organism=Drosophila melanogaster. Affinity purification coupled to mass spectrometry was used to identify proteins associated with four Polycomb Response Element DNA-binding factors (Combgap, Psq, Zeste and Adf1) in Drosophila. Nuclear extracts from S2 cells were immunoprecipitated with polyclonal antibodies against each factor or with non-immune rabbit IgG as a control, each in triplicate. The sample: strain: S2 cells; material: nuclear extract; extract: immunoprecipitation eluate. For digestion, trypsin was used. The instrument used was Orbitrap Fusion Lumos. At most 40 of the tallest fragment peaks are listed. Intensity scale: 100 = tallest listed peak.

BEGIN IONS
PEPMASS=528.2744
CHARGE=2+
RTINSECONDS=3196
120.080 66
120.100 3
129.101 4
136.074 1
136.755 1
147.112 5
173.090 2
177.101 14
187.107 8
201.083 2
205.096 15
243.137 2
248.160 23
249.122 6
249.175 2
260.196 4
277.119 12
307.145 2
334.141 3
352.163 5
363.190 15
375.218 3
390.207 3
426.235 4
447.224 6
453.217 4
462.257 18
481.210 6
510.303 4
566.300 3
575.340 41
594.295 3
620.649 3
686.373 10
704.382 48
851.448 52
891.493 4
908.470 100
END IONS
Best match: FGFEIVDTK, probability 99%
Modified residues: none
Monoisotopic mass: 1054.5335 Da
Share of listed intensity explained: 91%
Bond coverage: 8 of 8
Measured neutral mass: 1054.534 Da
Fragment assignments: F immonium 120.080 | y1-H2O 129.101 | y1 147.112 | a2 177.101 | b2 205.096 | y2 248.160 | int(FE-CO) 249.122 | int(FE) 277.119 | int(GFE) 334.141 | b3 352.163 | y3 363.190 | y7^2+ 426.235 | int(GFEI) 447.224 | y4 462.257 | b4 481.210 | a5 566.300 | y5 575.340 | b5 594.295 | y6-H2O 686.373 | y6 704.382 | y7 851.448 | y8 908.470